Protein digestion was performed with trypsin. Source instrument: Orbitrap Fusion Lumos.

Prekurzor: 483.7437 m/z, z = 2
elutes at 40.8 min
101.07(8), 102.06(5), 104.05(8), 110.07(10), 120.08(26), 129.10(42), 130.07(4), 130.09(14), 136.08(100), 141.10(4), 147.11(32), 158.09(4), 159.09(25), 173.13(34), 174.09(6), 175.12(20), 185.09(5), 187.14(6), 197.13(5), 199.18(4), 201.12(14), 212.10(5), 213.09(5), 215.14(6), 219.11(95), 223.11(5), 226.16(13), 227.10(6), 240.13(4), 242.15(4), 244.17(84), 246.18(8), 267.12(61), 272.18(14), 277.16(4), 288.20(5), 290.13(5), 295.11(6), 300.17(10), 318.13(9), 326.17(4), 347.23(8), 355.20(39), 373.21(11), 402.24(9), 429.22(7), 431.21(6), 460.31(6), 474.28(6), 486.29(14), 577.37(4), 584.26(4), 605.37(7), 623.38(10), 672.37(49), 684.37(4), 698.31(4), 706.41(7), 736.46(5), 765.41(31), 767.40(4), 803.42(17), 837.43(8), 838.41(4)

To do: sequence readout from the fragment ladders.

From precursor m/z 483.7437 and charge 2+, the neutral mass comes to 965.473 Da.

The y ladder begins at 19.018 (water plus a proton) and is read from the C-terminus:
y1 147.11: +128.09 = K
y2 244.17: +97.06 = P
y3 373.21: +129.04 = E
y4 486.29: +113.08 = L/I
y5 672.37: +186.08 = W
y6 803.42: +131.05 = M
Taking the last y ion from MH+ leaves 163.06 = Y

The peptide assignment is YMWIEPK, for which the calculated mass is 965.468 Da. These steps cannot tell L from I.

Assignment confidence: 0.99
Matched peaks: y1 +K (147.11) | y2 +P (244.17) | y3 +E (373.21) | y4 +I (486.29) | y5 +W (672.37) | y6 +M (803.42) | b2 +YM (295.11) | y1-H2O (129.10) | y1-NH3 (130.09) | y2-H2O (226.16) | y3-H2O (355.20) | a2 (267.12) | internal EP (227.10) | internal WI-CO (272.18) | internal MW-CO (290.13) | internal WI (300.17) | internal MW (318.13) | internal WIE (429.22) | internal MWI (431.21) | immonium E (102.06) | immonium M (104.05) | immonium Y (136.08) | immonium W (159.09)